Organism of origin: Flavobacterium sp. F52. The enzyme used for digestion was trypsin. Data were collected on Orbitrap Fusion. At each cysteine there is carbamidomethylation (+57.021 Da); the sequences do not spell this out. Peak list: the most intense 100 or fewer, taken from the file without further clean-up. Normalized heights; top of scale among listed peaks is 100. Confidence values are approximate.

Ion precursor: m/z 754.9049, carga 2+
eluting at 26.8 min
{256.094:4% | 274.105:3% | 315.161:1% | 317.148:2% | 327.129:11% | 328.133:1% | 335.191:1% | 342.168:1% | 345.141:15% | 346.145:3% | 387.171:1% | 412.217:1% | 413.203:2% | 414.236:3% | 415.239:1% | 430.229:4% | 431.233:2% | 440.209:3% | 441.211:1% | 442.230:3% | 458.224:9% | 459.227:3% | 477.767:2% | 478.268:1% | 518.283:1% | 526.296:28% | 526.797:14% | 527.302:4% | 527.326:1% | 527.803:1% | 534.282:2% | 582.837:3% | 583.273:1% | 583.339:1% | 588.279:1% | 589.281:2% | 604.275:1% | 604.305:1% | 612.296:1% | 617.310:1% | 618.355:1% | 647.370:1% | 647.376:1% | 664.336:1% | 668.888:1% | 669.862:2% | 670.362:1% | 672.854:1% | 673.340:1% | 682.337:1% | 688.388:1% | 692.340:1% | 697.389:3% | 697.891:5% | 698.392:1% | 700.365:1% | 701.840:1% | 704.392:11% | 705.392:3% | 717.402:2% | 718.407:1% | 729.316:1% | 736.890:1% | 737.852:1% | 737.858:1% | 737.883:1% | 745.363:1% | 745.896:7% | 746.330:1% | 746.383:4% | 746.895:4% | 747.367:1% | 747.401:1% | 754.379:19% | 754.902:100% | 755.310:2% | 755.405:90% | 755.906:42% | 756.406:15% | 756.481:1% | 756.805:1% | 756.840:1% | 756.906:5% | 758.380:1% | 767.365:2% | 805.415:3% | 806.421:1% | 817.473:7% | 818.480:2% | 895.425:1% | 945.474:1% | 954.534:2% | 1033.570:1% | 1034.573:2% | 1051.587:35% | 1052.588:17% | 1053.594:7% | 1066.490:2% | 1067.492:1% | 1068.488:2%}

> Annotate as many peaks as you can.
parent++ 754.902; parent++ M+1 755.405; parent++ M+2 755.906; y10 1051.587; y10++ 526.296; y10 M+1 1052.588; b4 345.141; parent++ M+3 756.406; y10++ M+1 526.797; b4-H2O 327.129; y7 704.392; b5 458.224; parent-H2O++ 745.896; y8 817.473; y10 M+2 1053.594; y14++ M+1 697.891; y10++ M+2 527.302; b3-H2O 256.094; parent-NH3++ 746.383; a5 430.229; y7 M+1 705.392; b3 274.105; y14++ 697.389; b4 M+1 346.145; b5-H2O 440.209; y11++ 582.837; b8 805.415; b5 M+1 459.227; y8 M+1 818.480; y9++ 477.767; y9 954.534; y5 534.282; b14-NH3++ 673.340; y12++ 618.355; b4-H2O M+1 328.133; y9++ M+1 478.268; y3 335.191; y14-H2O++ 688.388; y6 647.370; b14-H2O++ 672.854; y11++ M+1 583.339; y10++ M+3 527.803; a7 664.336; b8 M+1 806.421; b7 692.340; y14++ M+2 698.392; y10-H2O 1033.570; b5-H2O M+1 441.211; y13++ 668.888

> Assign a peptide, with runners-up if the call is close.
DGTAIPHIGLAQSTK
Estimated confidence: 0.99